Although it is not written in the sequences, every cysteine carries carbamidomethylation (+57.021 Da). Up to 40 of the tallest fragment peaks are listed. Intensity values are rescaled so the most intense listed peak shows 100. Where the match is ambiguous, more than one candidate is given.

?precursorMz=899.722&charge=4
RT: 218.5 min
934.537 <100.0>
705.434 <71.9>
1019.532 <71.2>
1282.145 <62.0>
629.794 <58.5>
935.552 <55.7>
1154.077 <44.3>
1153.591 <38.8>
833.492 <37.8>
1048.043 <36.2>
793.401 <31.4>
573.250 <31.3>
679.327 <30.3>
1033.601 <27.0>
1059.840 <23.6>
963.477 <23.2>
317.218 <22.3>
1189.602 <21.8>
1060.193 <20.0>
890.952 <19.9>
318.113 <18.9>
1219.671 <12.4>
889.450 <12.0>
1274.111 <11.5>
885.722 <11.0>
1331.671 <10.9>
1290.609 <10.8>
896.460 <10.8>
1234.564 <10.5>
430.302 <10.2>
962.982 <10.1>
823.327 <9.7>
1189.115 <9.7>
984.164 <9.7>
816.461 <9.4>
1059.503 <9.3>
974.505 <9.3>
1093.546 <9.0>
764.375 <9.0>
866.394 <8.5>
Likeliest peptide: MVCM(ox)REPPQLVLGLHFLGPNAGEVTQGFALGIK, probability 0.60; M(ox)VCMREPPQLVLGLHFLGPNAGEVTQGFALGIK, probability 0.40
From protein: Thioredoxin reductase 2, mitochondrial (Txnrd2, Q9JLT4)
Observed mass: 3594.859 Da
Peak identities under the best match: 934.54 is y9, 705.43 is y7, 1019.53 is b17^2, 1282.15 is b23^2, 629.79 is b10^2, 1153.59 is b20^2, 833.49 is y8, 1048.04 is b18^2, 573.25 is b9^2, 679.33 is b11^2, 1033.60 is y10, 317.22 is y3, 1219.67 is y12, 889.45 is b15^2, 1331.67 is b24^2, 430.30 is y4, 962.98 is b16^2, 823.33 is b6, 1189.12 is b21^2, 816.46 is y8-NH3, 764.38 is b13^2

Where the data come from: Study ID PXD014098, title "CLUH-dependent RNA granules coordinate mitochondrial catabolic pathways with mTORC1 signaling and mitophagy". The origin of the sample is Mus musculus. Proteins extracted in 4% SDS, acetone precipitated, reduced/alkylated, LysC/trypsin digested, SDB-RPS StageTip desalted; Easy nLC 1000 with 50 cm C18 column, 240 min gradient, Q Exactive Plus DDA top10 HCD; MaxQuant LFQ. Experimental condition: material: primary hepatocytes; genotype: liver-specific Cluh knockout. Proteins were digested with trypsin. Peptides were fragmented with HCD.